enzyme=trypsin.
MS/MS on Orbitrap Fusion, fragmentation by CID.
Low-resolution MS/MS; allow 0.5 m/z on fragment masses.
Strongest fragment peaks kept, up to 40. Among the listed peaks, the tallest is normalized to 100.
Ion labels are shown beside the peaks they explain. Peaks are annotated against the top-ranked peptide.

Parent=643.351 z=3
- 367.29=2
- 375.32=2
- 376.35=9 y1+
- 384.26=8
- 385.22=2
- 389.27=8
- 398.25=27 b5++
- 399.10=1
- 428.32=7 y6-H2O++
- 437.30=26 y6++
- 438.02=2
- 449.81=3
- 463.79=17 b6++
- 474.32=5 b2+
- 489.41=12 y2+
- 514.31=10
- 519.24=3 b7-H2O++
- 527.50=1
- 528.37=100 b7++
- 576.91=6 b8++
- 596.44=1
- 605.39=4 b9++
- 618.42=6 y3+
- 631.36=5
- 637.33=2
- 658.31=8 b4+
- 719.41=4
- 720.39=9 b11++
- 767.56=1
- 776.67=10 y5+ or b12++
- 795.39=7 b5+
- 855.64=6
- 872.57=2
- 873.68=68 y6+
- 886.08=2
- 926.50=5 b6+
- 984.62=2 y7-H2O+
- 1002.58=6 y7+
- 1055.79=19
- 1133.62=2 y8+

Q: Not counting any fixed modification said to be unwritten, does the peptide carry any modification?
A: Yes, namely a TMT 6/10/11-plex tag on the N-terminus and a TMT 6/10/11-plex tag on K13.

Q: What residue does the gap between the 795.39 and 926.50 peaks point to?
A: The residue mass of methionine (M) is 131.04, which matches the gap of 131.11.

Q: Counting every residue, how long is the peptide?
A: 13 amino acid residues.

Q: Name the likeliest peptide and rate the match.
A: {"(+229.16)-MLPSHMEPGTELK(+229.16)": "99%"}

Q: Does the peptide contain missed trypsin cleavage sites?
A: No, none.